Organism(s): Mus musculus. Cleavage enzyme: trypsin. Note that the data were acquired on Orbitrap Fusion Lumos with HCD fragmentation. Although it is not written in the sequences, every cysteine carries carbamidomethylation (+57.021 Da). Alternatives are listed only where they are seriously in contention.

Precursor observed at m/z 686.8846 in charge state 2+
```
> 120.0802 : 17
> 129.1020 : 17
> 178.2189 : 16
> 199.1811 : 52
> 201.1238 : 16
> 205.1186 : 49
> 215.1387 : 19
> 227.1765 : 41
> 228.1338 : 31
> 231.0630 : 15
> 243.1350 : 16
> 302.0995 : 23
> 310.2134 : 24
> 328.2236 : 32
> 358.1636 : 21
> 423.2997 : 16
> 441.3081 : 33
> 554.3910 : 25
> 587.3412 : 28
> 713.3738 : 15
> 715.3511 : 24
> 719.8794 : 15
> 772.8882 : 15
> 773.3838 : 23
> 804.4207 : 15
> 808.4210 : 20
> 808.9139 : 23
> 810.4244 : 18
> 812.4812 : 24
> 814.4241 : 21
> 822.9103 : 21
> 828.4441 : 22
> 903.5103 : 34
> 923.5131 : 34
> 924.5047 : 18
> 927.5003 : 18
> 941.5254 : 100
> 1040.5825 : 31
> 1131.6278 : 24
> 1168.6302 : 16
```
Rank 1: IITILEEEVQVS - high, 99%
Formula: C61H105N13O22
Calculated mass: 1371.7497 Da
Matched intensity: 55%
Bonds covered: 8 of 11
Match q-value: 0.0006
Source protein: Alpha-2-macroglobulin (A2M, Q7SIH1)
Species: Bos taurus
Precursor neutral mass: 1371.755 Da
Peptide ends: one end was not made by the enzyme
Residues whose order the peaks leave open: V11-S12
Peak assignments:
199.1811: a2
205.1186: y2
215.1387: internal IT
227.1765: b2
228.1338: internal VQ
243.1350: internal LE
310.2134: b3-H2O
328.2236: b3
358.1636: internal EEV
423.2997: b4-H2O
441.3081: b4
554.3910: b5
812.4812: b7
923.5131: b8-H2O
941.5254: b8
1040.5825: b9
1168.6302: b10